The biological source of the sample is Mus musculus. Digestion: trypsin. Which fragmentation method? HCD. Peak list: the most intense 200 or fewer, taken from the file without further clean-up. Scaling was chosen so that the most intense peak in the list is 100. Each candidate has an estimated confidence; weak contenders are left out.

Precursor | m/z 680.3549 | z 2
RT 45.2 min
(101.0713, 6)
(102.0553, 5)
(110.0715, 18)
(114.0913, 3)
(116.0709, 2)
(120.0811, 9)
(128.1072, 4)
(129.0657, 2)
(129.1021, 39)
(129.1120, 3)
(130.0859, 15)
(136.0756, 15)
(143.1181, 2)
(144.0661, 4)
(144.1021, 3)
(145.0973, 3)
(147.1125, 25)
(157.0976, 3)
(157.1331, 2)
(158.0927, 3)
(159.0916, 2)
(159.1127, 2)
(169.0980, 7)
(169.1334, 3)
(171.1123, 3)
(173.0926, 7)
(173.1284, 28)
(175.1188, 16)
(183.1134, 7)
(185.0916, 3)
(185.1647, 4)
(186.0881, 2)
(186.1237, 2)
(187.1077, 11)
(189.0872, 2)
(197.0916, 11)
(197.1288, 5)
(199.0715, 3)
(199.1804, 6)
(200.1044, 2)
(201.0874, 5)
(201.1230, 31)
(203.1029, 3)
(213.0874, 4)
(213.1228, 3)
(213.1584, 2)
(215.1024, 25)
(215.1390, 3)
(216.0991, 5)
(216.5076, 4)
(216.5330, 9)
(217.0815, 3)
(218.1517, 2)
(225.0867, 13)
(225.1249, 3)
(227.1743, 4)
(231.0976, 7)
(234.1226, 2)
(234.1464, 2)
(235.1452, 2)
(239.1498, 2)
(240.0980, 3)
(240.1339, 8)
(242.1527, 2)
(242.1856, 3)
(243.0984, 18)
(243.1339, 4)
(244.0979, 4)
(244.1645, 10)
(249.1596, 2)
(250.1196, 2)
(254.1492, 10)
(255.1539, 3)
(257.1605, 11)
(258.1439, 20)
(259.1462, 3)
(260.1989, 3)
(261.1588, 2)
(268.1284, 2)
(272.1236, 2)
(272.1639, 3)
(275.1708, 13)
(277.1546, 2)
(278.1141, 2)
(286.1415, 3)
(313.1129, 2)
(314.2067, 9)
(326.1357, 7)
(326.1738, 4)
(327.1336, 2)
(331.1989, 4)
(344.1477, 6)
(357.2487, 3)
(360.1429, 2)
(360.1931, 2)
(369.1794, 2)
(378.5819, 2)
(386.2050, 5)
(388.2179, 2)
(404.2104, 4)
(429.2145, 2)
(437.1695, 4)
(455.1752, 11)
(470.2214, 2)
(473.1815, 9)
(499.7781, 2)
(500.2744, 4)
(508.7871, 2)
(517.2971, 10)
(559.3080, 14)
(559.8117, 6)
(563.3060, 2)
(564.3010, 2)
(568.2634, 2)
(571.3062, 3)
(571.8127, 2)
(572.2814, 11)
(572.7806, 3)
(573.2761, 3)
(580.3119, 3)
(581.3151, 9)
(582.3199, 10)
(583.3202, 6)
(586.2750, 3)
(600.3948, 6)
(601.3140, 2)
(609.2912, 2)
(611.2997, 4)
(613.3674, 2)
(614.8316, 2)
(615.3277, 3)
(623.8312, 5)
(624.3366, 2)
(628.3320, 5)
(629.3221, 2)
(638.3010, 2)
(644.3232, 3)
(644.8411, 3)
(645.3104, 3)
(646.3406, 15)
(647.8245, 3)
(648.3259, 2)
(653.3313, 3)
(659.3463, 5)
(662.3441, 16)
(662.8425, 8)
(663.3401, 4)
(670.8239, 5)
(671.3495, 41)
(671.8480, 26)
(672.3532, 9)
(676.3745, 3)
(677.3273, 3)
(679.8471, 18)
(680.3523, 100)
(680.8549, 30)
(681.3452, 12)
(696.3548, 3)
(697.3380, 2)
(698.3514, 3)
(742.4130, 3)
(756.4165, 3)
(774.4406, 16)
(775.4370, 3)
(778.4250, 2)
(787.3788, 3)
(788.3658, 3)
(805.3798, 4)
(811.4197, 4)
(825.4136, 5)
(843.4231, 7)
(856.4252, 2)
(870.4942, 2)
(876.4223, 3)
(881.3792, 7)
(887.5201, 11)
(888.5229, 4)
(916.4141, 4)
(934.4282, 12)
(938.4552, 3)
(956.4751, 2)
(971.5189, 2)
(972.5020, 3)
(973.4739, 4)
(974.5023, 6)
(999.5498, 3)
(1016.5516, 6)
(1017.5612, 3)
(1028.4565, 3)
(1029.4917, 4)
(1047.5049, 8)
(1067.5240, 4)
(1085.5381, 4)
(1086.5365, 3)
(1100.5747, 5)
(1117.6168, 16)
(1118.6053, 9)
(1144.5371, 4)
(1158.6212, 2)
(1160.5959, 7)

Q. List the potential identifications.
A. [+42.0106]-AETELKELEQK
Confidence: good

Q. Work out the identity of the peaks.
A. 147.1125: y1 | 275.1708: y2 | 404.2104: y3 | 517.2971: y4 | 646.3406: y5 | 774.4406: y6 | 887.5201: y7 | 1016.5516: y8 | 508.7871: y8^2 | 1117.6168: y9 | 559.3080: y9^2 | 623.8312: y10^2 | 243.0984: b2 | 344.1477: b3 | 473.1815: b4 | 586.2750: b5 | 843.4231: b7 | 1085.5381: b9 | 129.1021: y1-H2O | 130.0859: y1-NH3 | 257.1605: y2-H2O | 258.1439: y2-NH3 | 386.2050: y3-H2O | 500.2744: y4-NH3 | 628.3320: y5-H2O | 629.3221: y5-NH3 | 756.4165: y6-H2O | 870.4942: y7-NH3 | 999.5498: y8-NH3 | 499.7781: y8-H2O^2 | 1100.5747: y9-NH3 | 614.8316: y10-H2O^2 | 615.3277: y10-NH3^2 | 225.0867: b2-H2O | 326.1357: b3-H2O | 455.1752: b4-H2O | 568.2634: b5-H2O | 696.3548: b6-H2O | 697.3380: b6-NH3 | 825.4136: b7-H2O | 1067.5240: b9-H2O | 215.1024: a2 | 671.3495: precursor-H2O^2 | 680.3523: precursor^2 | 360.1429: internal-ETE | 101.0713: Q immonium | 102.0553: E immonium | 259.1462: y2-NH3 13C | 559.8117: y9^2 13C | 624.3366: y10^2 13C | 671.8480: precursor-H2O^2 13C | 672.3532: precursor-H2O^2 13C2 | 680.8549: precursor^2 13C | 775.4370: y6 13C | 888.5229: y7 13C | 1017.5612: y8 13C | 1086.5365: b9 13C

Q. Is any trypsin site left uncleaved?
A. Missed sites: 1, after K6.

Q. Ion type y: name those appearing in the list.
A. y1, y2, y3, y4, y5, y6, y7, y8, y9 and y10.

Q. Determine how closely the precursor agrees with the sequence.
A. theoretical_mz=680.3537; error=+1.7 ppm.